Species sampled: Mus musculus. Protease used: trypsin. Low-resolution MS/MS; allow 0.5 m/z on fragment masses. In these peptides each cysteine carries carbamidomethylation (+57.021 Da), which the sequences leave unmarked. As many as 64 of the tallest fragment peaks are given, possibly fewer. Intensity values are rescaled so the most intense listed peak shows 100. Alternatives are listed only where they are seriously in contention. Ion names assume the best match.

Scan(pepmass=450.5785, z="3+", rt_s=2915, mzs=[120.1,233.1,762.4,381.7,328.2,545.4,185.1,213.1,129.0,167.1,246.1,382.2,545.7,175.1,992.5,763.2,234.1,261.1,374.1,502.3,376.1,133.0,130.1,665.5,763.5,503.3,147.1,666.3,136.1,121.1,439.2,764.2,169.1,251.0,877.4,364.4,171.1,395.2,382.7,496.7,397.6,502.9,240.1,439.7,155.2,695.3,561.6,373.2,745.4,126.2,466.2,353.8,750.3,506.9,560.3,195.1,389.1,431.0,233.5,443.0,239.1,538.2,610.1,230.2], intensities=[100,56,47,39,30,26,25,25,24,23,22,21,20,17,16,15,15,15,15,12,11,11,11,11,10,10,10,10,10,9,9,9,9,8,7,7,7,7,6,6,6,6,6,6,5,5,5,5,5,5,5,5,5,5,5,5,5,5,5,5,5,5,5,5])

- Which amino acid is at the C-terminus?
  Arginine, R.

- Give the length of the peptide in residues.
  Residue count: 11.

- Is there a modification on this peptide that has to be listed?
  No modification to report.

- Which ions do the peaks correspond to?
  120.1  imm. F
136.1  imm. Y
175.1  y1
233.1  a2
246.1  y2
261.1  b2
374.1  y3
381.7  y6^2
439.2  y7^2
496.7  y8^2
502.3  y4
545.4  y9^2
745.4  y6-17
762.4  y6
763.2  y6 M+1
877.4  y7
992.5  y8

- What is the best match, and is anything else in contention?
    LFPDDPYKKAR: 99%

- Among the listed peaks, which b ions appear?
  b2.

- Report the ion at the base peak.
  That peak, m/z 120.1, is imm. F: the immonium ion of phenylalanine.

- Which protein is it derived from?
  Glutathione S-transferase omega-1 (Gsto1, O09131), residues 102 to 112.

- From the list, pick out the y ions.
  y1, y2, y3, y4, y6, y7, y8 and y9.